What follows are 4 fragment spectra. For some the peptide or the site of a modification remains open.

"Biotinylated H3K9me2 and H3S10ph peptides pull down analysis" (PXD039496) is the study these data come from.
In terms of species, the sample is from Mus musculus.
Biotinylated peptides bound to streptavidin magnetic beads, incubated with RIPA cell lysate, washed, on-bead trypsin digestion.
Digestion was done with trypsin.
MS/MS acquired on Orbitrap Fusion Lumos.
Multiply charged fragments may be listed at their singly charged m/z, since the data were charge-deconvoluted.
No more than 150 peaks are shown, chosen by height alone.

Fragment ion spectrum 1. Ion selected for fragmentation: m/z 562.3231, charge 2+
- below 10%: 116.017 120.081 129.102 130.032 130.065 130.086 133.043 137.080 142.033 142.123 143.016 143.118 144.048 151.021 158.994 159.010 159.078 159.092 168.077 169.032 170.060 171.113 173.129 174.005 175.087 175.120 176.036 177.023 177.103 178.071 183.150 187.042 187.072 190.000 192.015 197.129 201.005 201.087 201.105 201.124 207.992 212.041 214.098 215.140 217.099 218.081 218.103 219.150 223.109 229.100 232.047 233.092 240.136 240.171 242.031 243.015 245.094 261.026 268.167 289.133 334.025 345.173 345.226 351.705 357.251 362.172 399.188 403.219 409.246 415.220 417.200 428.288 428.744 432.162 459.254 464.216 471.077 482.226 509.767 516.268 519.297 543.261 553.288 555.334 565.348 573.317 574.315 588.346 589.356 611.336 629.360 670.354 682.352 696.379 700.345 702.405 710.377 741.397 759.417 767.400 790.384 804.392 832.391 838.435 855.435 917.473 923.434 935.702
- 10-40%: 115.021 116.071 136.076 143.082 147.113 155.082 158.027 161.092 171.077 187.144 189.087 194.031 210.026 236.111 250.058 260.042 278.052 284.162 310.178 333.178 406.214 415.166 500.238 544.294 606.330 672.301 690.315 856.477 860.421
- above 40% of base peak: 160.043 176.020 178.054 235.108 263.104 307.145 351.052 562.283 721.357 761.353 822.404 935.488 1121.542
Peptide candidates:
* PGIPGHHAPIK, probability 0.85
Modified residues: none
Precursor mass error: +1.6 ppm
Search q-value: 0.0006
Peak assignments: 147.113: y1, 357.251: y3, 428.288: y4, 565.348: y5, 702.405: y6, 351.705: y6^2, 856.477: y8, 428.744: y8^2, 155.082: b2, 268.167: b3, 767.400: b8, 129.102: y1-H2O, 130.086: y1-NH3, 240.171: a3

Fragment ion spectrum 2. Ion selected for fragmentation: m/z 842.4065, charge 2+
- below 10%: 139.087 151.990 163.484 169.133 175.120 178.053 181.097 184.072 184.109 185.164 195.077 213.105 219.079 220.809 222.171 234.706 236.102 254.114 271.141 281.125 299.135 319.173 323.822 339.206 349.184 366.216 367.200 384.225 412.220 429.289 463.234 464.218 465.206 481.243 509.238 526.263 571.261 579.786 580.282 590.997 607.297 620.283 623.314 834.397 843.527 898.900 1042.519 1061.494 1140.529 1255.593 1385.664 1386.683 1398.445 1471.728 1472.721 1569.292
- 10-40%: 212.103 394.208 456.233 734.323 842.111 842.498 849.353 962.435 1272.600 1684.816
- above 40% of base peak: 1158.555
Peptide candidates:
* (+57.02)-GPSLNPVLDYDHGSR, probability 0.60
Peak assignments: 175.120: y1, 319.173: y3, 456.233: y4, 571.261: y5, 734.323: y6, 849.353: y7, 962.435: y8, 1061.494: y9, 1158.555: y10, 579.786: y10^2, 1272.600: y11, 1472.721: y13, 212.103: b2, 299.135: b3, 412.220: b4, 526.263: b5, 623.314: b6, 281.125: b3-H2O, 394.208: b4-H2O, 509.238: b5-NH3, 184.109: a2, 271.141: a3, 384.225: a4, 213.105: b2 M+1

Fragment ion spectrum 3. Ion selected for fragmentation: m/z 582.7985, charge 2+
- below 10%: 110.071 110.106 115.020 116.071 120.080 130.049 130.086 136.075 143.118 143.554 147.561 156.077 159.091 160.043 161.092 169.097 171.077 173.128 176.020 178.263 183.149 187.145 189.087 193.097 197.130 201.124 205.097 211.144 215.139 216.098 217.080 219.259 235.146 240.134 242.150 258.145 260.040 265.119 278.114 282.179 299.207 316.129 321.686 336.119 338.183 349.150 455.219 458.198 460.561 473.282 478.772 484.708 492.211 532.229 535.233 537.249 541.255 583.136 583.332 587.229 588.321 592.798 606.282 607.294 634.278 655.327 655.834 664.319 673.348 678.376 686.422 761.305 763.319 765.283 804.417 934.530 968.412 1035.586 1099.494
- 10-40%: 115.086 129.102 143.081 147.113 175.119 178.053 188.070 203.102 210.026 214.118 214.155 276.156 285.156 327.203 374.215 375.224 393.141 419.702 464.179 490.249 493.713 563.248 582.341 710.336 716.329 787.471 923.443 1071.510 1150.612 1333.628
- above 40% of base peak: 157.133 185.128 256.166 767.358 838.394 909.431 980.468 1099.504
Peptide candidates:
* ALAAAGYD(+57.02)VEK, probability 0.50
Peak assignments: 147.113: y1, 276.156: y2, 375.224: y3, 710.336: y5, 767.358: y6, 838.394: y7, 419.702: y7^2, 909.431: y8, 455.219: y8^2, 980.468: y9, 185.128: b2, 256.166: b3, 327.203: b4, 129.102: y1-H2O, 130.086: y1-NH3, 258.145: y2-H2O, 157.133: a2, 299.207: a4, 115.086: int. AA-CO, 143.081: int. AA, 214.118: int. AAA, 336.119: int. YD(+57.02), 393.141: int. GYD(+57.02), 464.179: int. AGYD(+57.02), 492.211: int. GYD(+57.02)V, 136.075: immonium Y

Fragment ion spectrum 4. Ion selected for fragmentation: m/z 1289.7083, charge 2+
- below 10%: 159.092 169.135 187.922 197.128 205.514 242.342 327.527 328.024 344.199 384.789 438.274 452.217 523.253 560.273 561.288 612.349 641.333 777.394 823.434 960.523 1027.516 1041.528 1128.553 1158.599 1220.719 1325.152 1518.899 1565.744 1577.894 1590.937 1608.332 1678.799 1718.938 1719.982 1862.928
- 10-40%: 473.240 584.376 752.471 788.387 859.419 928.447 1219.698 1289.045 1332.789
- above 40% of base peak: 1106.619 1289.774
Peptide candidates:
* TVPVFESVEASVLLPEQPAPALGVK isolated at M+1, probability 0.90
Modified residues: none
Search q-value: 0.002
Peak assignments: 584.376: y6, 752.471: y8, 1106.619: y11, 1219.698: y12, 1332.789: y13, 1518.899: y15, 1718.938: y17, 1041.528: b10-H2O, 1128.553: b11-H2O, 169.135: int. VP-CO, 197.128: int. VP, 344.199: int. PVF, 452.217: int. PEQP, 473.240: int. PVFE, 523.253: int. PEQPA, 560.273: int. PVFES